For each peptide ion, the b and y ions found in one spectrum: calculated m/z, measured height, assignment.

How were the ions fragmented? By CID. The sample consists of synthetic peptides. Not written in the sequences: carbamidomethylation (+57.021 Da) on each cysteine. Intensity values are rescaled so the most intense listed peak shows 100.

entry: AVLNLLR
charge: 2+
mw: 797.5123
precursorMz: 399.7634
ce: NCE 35
moz: [171.1128, 175.1190, 258.1686, 284.1969, 288.2030, 314.7107, 364.2449, 401.2871, 511.3239, 515.3300, 624.4079, 628.4141, 727.4825]
intensity: [27.3, 6.3, 0.1, 7.4, 11.5, 17.4, 3.0, 0.1, 4.7, 22.9, 4.3, 100.0, 0.5]
assignment: ["b2", "y1", "y4²⁺", "b3", "y2", "y5²⁺", "y6²⁺", "y3", "b5", "y4", "b6", "y5", "y6"]

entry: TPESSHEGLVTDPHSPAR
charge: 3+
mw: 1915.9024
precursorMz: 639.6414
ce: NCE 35
moz: [199.1077, 246.1561, 284.1535, 320.1403, 328.1503, 332.6799, 343.2088, 384.6616, 390.1934, 413.1723, 415.1823, 430.2408, 440.7172, 469.7143, 490.2514, 502.2144, 519.2485, 567.2997, 569.7724, 575.3042, 627.2858, 639.8255, 664.3525, 675.8123, 708.3549, 744.3417, 768.3159, 779.3795, 787.8577, 795.3870, 825.3373, 836.3841, 880.4272, 908.4346, 938.4214, 979.4955, 1037.4899, 1092.5796, 1138.5375, 1149.6011, 1253.5645, 1278.6437, 1350.6172]
intensity: [2.0, 0.2, 11.1, 0.1, 2.2, 100.0, 9.6, 0.5, 2.4, 4.5, 1.9, 35.2, 7.4, 7.4, 4.1, 1.6, 9.9, 20.0, 1.6, 9.3, 25.0, 0.1, 38.6, 0.6, 12.2, 4.8, 3.4, 11.6, 2.7, 19.7, 1.6, 0.8, 16.1, 2.5, 8.9, 3.3, 8.0, 0.4, 1.3, 1.5, 44.8, 0.6, 0.2]
assignment: ["b2", "y2", "y5²⁺", "b6²⁺", "b3", "y6²⁺", "y3", "b7²⁺", "y7²⁺", "b8²⁺", "b4", "y4", "y8²⁺", "b9²⁺", "y9²⁺", "b5", "b10²⁺", "y5", "b11²⁺", "y11²⁺", "b12²⁺", "y12²⁺", "y6", "b13²⁺", "y13²⁺", "b14²⁺", "b7", "y7", "b15²⁺", "y15²⁺", "b8", "b16²⁺", "y8", "y17²⁺", "b9", "y9", "b10", "y10", "b11", "y11", "b12", "y12", "b13"]

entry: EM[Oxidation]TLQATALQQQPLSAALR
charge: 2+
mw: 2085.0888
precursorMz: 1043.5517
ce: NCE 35
moz: [359.2401, 378.1329, 430.2773, 491.2170, 492.2853, 517.3093, 556.3146, 619.2756, 630.3933, 648.3751, 690.3127, 727.4461, 734.4175, 791.3604, 798.4468, 854.9888, 855.5047, 862.3975, 905.5127, 975.4816, 983.5632, 1103.5402, 1111.6218, 1224.7059, 1231.5988, 1295.7430, 1359.6573, 1396.7906, 1456.7101, 1467.8278, 1569.7941, 1595.8864, 1656.8262, 1708.9705, 1727.8633, 1798.9004, 1810.0181, 1911.9845, 1957.0535]
intensity: [6.9, 0.7, 7.6, 2.8, 0.4, 12.5, 0.9, 3.3, 3.6, 0.5, 4.2, 100.0, 2.1, 4.7, 4.4, 3.3, 38.8, 8.6, 3.1, 16.1, 34.7, 8.2, 49.6, 38.5, 14.7, 27.8, 31.7, 26.7, 1.6, 16.8, 5.5, 10.4, 4.2, 0.9, 3.8, 3.1, 0.8, 4.4, 0.4]
assignment: ["y3", "b3", "y4", "b4", "y9²⁺", "y5", "y10²⁺", "b5", "y6", "y12²⁺", "b6", "y7", "y14²⁺", "b7", "y15²⁺", "y16²⁺", "y8", "b8", "y17²⁺", "b9", "y9", "b10", "y10", "y11", "b11", "y12", "b12", "y13", "b13", "y14", "b14", "y15", "b15", "y16", "b16", "b17", "y17", "b18", "y18"]

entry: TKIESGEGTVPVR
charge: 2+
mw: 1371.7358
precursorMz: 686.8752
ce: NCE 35
moz: [230.1499, 274.1874, 343.2340, 371.2401, 373.1900, 379.2138, 451.2405, 452.2245, 470.3085, 472.2766, 501.7588, 550.2852, 559.3086, 571.3562, 572.3038, 616.3301, 628.3777, 636.3513, 745.3727, 757.4203, 802.3941, 814.4418, 901.4738, 903.4418, 1002.5102, 1030.5164, 1099.5630, 1143.6005, 1198.6313, 1271.6954]
intensity: [17.7, 0.6, 19.2, 44.5, 1.3, 0.1, 0.1, 0.6, 12.0, 12.7, 0.4, 0.1, 7.1, 8.2, 3.0, 3.9, 37.9, 13.9, 13.2, 11.8, 3.2, 39.6, 73.7, 7.9, 33.3, 91.5, 0.7, 100.0, 6.2, 0.1]
assignment: ["b2", "y2", "b3", "y3", "b7²⁺", "y7²⁺", "y9²⁺", "b9²⁺", "y4", "b4", "b10²⁺", "b11²⁺", "b5", "y5", "y11²⁺", "b6", "y6", "y12²⁺", "b7", "y7", "b8", "y8", "y9", "b9", "b10", "y10", "b11", "y11", "b12", "y12"]

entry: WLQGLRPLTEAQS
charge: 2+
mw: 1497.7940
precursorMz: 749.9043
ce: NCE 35
moz: [234.1084, 300.1707, 305.1456, 426.2480, 428.2292, 434.1881, 485.2507, 535.2358, 536.2933, 597.8351, 598.3348, 600.3226, 633.3537, 648.3199, 656.8646, 697.3830, 754.4359, 851.4886, 901.4738, 964.5727, 1014.5579, 1065.6204, 1071.5793, 1194.6630, 1199.6378, 1265.7001, 1312.7219]
intensity: [1.4, 4.3, 2.5, 0.1, 4.2, 1.7, 2.2, 6.7, 1.3, 2.6, 9.5, 5.6, 13.1, 1.1, 1.3, 100.0, 4.9, 0.2, 14.6, 12.2, 1.7, 11.8, 13.4, 14.3, 7.6, 18.0, 0.1]
assignment: ["y2", "b2", "y3", "b7²⁺", "b3", "y4", "b4", "y5", "y10²⁺", "b10²⁺", "b5", "y11²⁺", "b11²⁺", "y6", "y12²⁺", "b12²⁺", "b6", "b7", "y8", "b8", "y9", "b9", "y10", "b10", "y11", "b11", "y12"]

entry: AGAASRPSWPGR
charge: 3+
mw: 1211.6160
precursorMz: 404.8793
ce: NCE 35
moz: [129.0659, 165.1002, 175.1190, 200.1030, 232.1404, 257.6403, 258.1399, 271.1401, 301.6559, 306.1666, 329.1932, 349.6826, 350.1823, 358.1721, 428.2328, 442.7223, 471.7488, 491.2487, 507.2674, 514.2732, 515.2725, 519.7594, 542.7859, 571.2967, 602.3045, 611.3260, 698.3580, 699.3573, 855.4584, 884.4373]
intensity: [14.8, 2.4, 2.7, 17.2, 1.2, 2.6, 2.0, 13.4, 1.8, 1.2, 7.8, 0.8, 2.7, 4.1, 27.8, 9.2, 58.6, 6.1, 100.0, 5.8, 10.6, 2.9, 69.4, 58.8, 0.5, 0.3, 0.3, 2.2, 0.1, 1.0]
assignment: ["b2", "y3²⁺", "y1", "b3", "y2", "b6²⁺", "y4²⁺", "b4", "y5²⁺", "b7²⁺", "y3", "b8²⁺", "y6²⁺", "b5", "y7²⁺", "b9²⁺", "y8²⁺", "b10²⁺", "y9²⁺", "b6", "y4", "b11²⁺", "y10²⁺", "y11²⁺", "y5", "b7", "b8", "y6", "y7", "b9"]

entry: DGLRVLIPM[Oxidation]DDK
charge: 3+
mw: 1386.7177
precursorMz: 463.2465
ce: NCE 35
moz: [147.1128, 173.0557, 189.0870, 221.6241, 262.1397, 271.1583, 286.1397, 311.1311, 327.7003, 367.6731, 377.1667, 384.2423, 424.2151, 432.7687, 442.2408, 506.2864, 524.2021, 541.3093, 551.7999, 563.7999, 608.3419, 621.2549, 621.3134, 636.8527, 654.3933, 734.3389, 767.4774, 847.4230]
intensity: [3.8, 2.1, 0.3, 0.1, 3.7, 1.0, 0.5, 63.6, 29.8, 5.0, 1.4, 82.3, 2.1, 2.9, 4.2, 1.0, 1.1, 2.4, 5.6, 2.7, 2.6, 100.0, 100.0, 3.1, 29.5, 6.4, 24.5, 0.2]
assignment: ["y1", "b2", "y3²⁺", "b4²⁺", "y2", "b5²⁺", "b3", "y5²⁺", "b6²⁺", "y6²⁺", "y3", "b7²⁺", "y7²⁺", "b8²⁺", "b4", "b9²⁺", "y4", "b5", "y9²⁺", "b10²⁺", "y10²⁺", "y5", "b11²⁺", "y11²⁺", "b6", "y6", "b7", "y7"]

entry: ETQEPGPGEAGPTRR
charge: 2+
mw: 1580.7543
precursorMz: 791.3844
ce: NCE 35
moz: [231.0975, 331.2201, 359.1561, 422.2252, 488.1987, 499.2623, 529.3205, 547.7887, 586.3420, 612.3100, 642.2729, 657.3791, 676.3393, 704.3286, 726.8631, 739.3257, 786.4217, 796.3472, 843.4431, 925.3898, 940.4959, 996.4269, 997.5174, 1053.4484, 1094.5702, 1351.6713, 1407.6499]
intensity: [0.1, 0.2, 0.8, 0.3, 0.9, 1.1, 0.4, 100.0, 1.6, 2.4, 0.3, 14.3, 1.5, 0.2, 38.8, 0.4, 0.1, 0.4, 0.4, 4.9, 1.2, 1.0, 0.9, 1.0, 3.4, 0.1, 4.8]
assignment: ["b2", "y2", "b3", "y8²⁺", "b4", "y10²⁺", "y4", "y11²⁺", "y5", "y12²⁺", "b6", "y6", "y13²⁺", "b14²⁺", "y14²⁺", "b7", "y7", "b8", "y8", "b9", "y9", "b10", "y10", "b11", "y11", "y13", "b14"]

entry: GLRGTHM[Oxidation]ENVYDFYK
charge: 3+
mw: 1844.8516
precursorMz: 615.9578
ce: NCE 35
moz: [229.1259, 243.1452, 310.1761, 311.6746, 327.2139, 368.1711, 384.2354, 385.1923, 417.7053, 449.7136, 457.2445, 474.7267, 485.2831, 506.7351, 556.2693, 572.2715, 622.3420, 637.8010, 681.2952, 695.3145, 731.8190, 735.3348, 760.3297, 768.8486, 769.3774, 834.4033, 838.3803, 850.3803, 894.9223, 898.4200, 948.4462, 1012.4629, 1077.4888, 1111.5312, 1224.5242, 1274.5946, 1389.6216]
intensity: [0.4, 1.2, 7.6, 29.4, 4.5, 0.3, 0.8, 33.4, 10.6, 27.2, 51.1, 15.1, 7.2, 43.5, 58.6, 13.9, 29.2, 11.5, 7.6, 100.0, 0.3, 54.5, 10.6, 51.3, 51.3, 26.3, 2.1, 27.9, 0.6, 2.2, 31.3, 1.5, 19.8, 1.4, 3.7, 0.3, 0.2]
assignment: ["y3²⁺", "b5²⁺", "y2", "b6²⁺", "b3", "y5²⁺", "b4", "b7²⁺", "y6²⁺", "b8²⁺", "y3", "y7²⁺", "b5", "b9²⁺", "b10²⁺", "y4", "b6", "b11²⁺", "y10²⁺", "b12²⁺", "y11²⁺", "y5", "y12²⁺", "b13²⁺", "b7", "y6", "y13²⁺", "b14²⁺", "y14²⁺", "b8", "y7", "b9", "y8", "b10", "y9", "b11", "b12"]